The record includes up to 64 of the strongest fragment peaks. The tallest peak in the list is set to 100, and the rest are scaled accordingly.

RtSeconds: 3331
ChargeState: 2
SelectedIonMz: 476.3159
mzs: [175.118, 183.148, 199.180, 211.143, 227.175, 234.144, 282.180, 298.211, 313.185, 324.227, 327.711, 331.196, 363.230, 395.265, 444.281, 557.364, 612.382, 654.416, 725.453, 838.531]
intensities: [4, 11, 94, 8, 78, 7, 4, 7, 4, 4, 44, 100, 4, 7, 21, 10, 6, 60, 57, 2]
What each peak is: 234.144 = y2 | 331.196 = y3 | 444.281 = y4 | 557.364 = y5 | 654.416 = y6 | 327.711 = y6 2+ | 725.453 = y7 | 363.230 = y7 2+ | 838.531 = y8 | 227.175 = b2 | 298.211 = b3 | 395.265 = b4 | 313.185 = y3-H2O | 199.180 = a2 | 183.148 = int PI-CO | 211.143 = int PI | 282.180 = int LAP | 324.227 = int PIL
Leading candidate: LLAPILPSK (confidence 99%)
Mods: none
Chemical formula: C46H82N10O11
Mass error: +0.8 ppm
Bonds covered: 7 of 8
Precursor neutral mass: 950.617 Da
Residues whose order the peaks leave open: S8-K9

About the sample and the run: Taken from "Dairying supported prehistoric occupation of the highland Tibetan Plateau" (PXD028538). The proteins were cleaved with trypsin. Analysis was carried out on Q Exactive.